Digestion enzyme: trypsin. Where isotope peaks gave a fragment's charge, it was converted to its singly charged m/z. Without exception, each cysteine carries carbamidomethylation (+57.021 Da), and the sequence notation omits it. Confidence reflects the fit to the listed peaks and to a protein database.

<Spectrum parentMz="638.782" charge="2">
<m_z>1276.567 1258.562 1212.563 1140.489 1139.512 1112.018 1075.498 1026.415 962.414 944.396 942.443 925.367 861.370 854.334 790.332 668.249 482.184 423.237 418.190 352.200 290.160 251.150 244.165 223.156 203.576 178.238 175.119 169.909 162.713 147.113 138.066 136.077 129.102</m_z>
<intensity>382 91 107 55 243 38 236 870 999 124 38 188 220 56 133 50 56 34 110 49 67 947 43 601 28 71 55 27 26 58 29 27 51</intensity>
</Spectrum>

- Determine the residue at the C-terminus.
  R, arginine.

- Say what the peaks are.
  175.119 is y1, 482.184 is y3, 668.249 is y5, 854.334 is y6, 925.367 is y7, 1026.415 is y8, 1139.512 is y9, 251.150 is b2, 352.200 is b3, 423.237 is b4, 418.190 is y3-CH4SO, 790.332 is y6-CH4SO, 861.370 is y7-CH4SO, 962.414 is y8-CH4SO, 1075.498 is y9-CH4SO, 223.156 is a2

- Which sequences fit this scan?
  HLTAWADM[Oxidation]CR
How sure: 99%